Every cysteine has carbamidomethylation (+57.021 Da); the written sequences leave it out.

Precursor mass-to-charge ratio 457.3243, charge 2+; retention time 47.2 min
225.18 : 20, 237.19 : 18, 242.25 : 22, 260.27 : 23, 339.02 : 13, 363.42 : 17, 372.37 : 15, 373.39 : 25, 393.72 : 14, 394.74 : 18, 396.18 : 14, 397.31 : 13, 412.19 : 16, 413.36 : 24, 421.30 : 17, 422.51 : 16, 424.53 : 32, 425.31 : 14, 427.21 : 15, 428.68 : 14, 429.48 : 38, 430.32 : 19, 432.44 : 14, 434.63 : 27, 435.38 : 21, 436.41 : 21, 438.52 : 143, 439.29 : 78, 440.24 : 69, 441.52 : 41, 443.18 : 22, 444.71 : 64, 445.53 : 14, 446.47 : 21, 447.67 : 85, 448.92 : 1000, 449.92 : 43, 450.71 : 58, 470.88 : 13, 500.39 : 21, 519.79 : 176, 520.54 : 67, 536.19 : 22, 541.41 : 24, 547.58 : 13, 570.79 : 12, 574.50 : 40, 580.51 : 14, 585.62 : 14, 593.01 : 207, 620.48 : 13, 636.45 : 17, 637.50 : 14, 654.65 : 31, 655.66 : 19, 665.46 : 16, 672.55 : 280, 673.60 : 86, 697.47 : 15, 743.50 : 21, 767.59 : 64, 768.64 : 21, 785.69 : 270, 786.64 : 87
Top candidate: KLSVLILK
Chance of being right: 0.99
Modifications: none | Chemical formula: C44H84N10O10 | Bonds covered: 4 of 7 | Species: Mus musculus | Residues whose order the peaks leave open: S3-L5, L7-K8
Peaks accounted for:
225.18 : 20 [b(2)-NH3], 237.19 : 18 [unassigned], 242.25 : 22 [unassigned], 260.27 : 23 [y(2)], 339.02 : 13 [unassigned], 363.42 : 17 [unassigned], 372.37 : 15 [unassigned], 373.39 : 25 [y(3)], 393.72 : 14 [unassigned], 394.74 : 18 [unassigned], 396.18 : 14 [unassigned], 397.31 : 13 [unassigned], 412.19 : 16 [unassigned], 413.36 : 24 [unassigned], 421.30 : 17 [unassigned], 422.51 : 16 [unassigned], 424.53 : 32 [unassigned], 425.31 : 14 [unassigned], 427.21 : 15 [unassigned], 428.68 : 14 [unassigned], 429.48 : 38 [unassigned], 430.32 : 19 [unassigned], 432.44 : 14 [unassigned], 434.63 : 27 [unassigned], 435.38 : 21 [unassigned], 436.41 : 21 [unassigned], 438.52 : 143 [unassigned], 439.29 : 78 [unassigned], 440.24 : 69 [unassigned], 441.52 : 41 [unassigned], 443.18 : 22 [unassigned], 444.71 : 64 [unassigned], 445.53 : 14 [unassigned], 446.47 : 21 [unassigned], 447.67 : 85 [unassigned], 448.92 : 1000 [unassigned], 449.92 : 43 [unassigned], 450.71 : 58 [unassigned], 470.88 : 13 [unassigned], 500.39 : 21 [unassigned], 519.79 : 176 [unassigned], 520.54 : 67 [unassigned], 536.19 : 22 [unassigned], 541.41 : 24 [b(5)], 547.58 : 13 [unassigned], 570.79 : 12 [unassigned], 574.50 : 40 [unassigned], 580.51 : 14 [unassigned], 585.62 : 14 [unassigned], 593.01 : 207 [unassigned], 620.48 : 13 [unassigned], 636.45 : 17 [unassigned], 637.50 : 14 [unassigned], 654.65 : 31 [unassigned], 655.66 : 19 [unassigned], 665.46 : 16 [unassigned], 672.55 : 280 [y(6)], 673.60 : 86 [y(6) M+1], 697.47 : 15 [unassigned], 743.50 : 21 [unassigned], 767.59 : 64 [unassigned], 768.64 : 21 [unassigned], 785.69 : 270 [y(7)], 786.64 : 87 [y(7) M+1]

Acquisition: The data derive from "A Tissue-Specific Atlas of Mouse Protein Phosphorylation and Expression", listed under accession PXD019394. The sample was obtained from Mus musculus. Experimental condition: run type: fraction series; material: brain; extract: whole proteome, in-gel tryptic digest; fraction: 2. The peptides result from digestion with trypsin. For these measurements the instrument was LTQ Orbitrap and fragmentation was done by CID. MS2 resolution: low (0.5 m/z tolerance).